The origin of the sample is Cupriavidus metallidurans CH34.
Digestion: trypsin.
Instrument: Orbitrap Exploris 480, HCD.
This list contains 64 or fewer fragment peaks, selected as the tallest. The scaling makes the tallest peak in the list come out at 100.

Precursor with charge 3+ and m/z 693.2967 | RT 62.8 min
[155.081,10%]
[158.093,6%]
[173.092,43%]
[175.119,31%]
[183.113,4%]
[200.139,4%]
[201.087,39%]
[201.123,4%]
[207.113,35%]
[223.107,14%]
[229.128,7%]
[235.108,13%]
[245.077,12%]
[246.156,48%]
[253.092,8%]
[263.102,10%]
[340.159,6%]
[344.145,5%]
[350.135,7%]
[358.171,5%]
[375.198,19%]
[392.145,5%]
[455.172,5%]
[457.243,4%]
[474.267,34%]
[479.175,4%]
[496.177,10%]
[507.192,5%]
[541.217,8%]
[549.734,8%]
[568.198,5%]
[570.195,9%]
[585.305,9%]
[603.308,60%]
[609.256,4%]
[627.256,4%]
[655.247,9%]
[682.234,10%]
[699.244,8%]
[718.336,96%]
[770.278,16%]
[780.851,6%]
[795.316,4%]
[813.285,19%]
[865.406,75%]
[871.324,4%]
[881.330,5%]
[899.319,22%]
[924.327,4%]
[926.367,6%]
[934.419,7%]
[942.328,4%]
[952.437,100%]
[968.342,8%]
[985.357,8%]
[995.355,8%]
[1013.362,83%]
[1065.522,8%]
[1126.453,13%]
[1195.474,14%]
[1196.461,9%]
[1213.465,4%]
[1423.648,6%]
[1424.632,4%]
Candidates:
- AEMGEHDENISFDEVEAR (secure, 99%)
Modifications: none | Calculated monoisotopic mass: 2076.8695 Da | Precursor error: -0.6 ppm | Bonds covered: 14 of 17 | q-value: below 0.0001 | From protein: Phosphoribosylaminoimidazole-succinocarboxamide synthase (purC, Q1LR36) | Location: 157-174 | Taxon: Cupriavidus metallidurans
Explained peaks:
[155.081,10%] unknown
[158.093,6%] y1-NH3
[173.092,43%] a2
[175.119,31%] y1
[183.113,4%] int. IS-H2O
[200.139,4%] unknown
[201.087,39%] b2
[201.123,4%] int. IS
[207.113,35%] int. SF-CO
[223.107,14%] unknown
[229.128,7%] y2-NH3
[235.108,13%] int. SF
[245.077,12%] int. DE
[246.156,48%] y2
[253.092,8%] int. HD
[263.102,10%] int. FD
[340.159,6%] unknown
[344.145,5%] int. DEV
[350.135,7%] int. SFD
[358.171,5%] y3-NH3
[375.198,19%] y3
[392.145,5%] int. FDE
[455.172,5%] int. MGEH
[457.243,4%] y4-NH3
[474.267,34%] y4
[479.175,4%] int. SFDE
[496.177,10%] int. HDEN
[507.192,5%] unknown
[541.217,8%] unknown
[549.734,8%] unknown
[568.198,5%] unknown
[570.195,9%] unknown
[585.305,9%] y5-H2O
[603.308,60%] y5
[609.256,4%] unknown
[627.256,4%] a6
[655.247,9%] b6
[682.234,10%] unknown
[699.244,8%] unknown
[718.336,96%] y6
[770.278,16%] b7
[780.851,6%] y13++
[795.316,4%] unknown
[813.285,19%] unknown
[865.406,75%] y7
[871.324,4%] a8
[881.330,5%] unknown
[899.319,22%] b8
[924.327,4%] unknown
[926.367,6%] unknown
[934.419,7%] y8-H2O
[942.328,4%] unknown
[952.437,100%] y8
[968.342,8%] unknown
[985.357,8%] unknown
[995.355,8%] b9-H2O
[1013.362,83%] b9
[1065.522,8%] y9
[1126.453,13%] b10
[1195.474,14%] b11-H2O
[1196.461,9%] b11-NH3
[1213.465,4%] unknown
[1423.648,6%] unknown
[1424.632,4%] unknown